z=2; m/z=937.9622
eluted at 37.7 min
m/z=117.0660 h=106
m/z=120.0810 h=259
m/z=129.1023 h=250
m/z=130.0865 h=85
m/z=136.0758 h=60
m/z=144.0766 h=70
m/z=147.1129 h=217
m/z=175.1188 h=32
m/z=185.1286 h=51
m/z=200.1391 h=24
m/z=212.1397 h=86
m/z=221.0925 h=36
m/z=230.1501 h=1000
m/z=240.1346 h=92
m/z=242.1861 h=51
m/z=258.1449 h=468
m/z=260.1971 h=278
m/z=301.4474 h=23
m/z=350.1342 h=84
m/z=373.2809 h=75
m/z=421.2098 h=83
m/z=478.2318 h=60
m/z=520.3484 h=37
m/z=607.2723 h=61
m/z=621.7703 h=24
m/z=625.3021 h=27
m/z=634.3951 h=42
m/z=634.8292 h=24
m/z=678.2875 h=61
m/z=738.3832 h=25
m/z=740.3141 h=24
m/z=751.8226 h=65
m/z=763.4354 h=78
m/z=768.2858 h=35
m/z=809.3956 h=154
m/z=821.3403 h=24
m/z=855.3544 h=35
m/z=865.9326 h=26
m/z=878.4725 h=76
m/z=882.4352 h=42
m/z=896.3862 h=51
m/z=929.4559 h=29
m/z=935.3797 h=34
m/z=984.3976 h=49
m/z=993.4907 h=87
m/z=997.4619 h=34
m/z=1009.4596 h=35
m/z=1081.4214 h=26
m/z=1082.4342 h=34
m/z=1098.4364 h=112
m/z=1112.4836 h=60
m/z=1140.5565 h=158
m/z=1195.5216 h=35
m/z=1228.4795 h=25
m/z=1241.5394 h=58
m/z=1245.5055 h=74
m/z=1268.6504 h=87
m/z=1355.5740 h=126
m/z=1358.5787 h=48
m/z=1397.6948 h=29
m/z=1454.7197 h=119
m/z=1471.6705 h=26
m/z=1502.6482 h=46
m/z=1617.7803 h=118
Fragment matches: 117.0660 -> a1 | 120.0810 -> F immonium | 129.1023 -> y1-H2O | 130.0865 -> y1-NH3 | 136.0758 -> Y immonium | 147.1129 -> y1 | 221.0925 -> internal-YG | 230.1501 -> a2 | 240.1346 -> b2-H2O | 242.1861 -> y2-H2O | 258.1449 -> b2 | 260.1971 -> y2 | 350.1342 -> internal-YGE | 373.2809 -> y3 | 421.2098 -> b3 | 478.2318 -> b4 | 520.3484 -> y4 | 607.2723 -> b5 | 634.3951 -> y5 | 634.8292 -> y10^2+ | 678.2875 -> b11^2+ | 751.8226 -> b12^2+ | 763.4354 -> y6 | 809.3956 -> y13^2+ | 865.9326 -> y14^2+ | 882.4352 -> b7 | 929.4559 -> parent-NH3^2+ | 993.4907 -> y8 | 997.4619 -> b8 | 1112.4836 -> b9 | 1140.5565 -> y9 | 1241.5394 -> b10 | 1268.6504 -> y10 | 1355.5740 -> b11 | 1397.6948 -> y11 | 1454.7197 -> y12 | 1502.6482 -> b12 | 1617.7803 -> y13
Matches: {"[Carbamidomethyl]-SIYGEKFDDENFILK": 0.80, "another sequence or form": 0.20}
Measured neutral mass: 1873.910 Da

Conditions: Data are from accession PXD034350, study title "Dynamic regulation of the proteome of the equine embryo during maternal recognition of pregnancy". Taxonomy: Equus caballus. The protease used was trypsin. Instrument and fragmentation method: Q Exactive HF, HCD.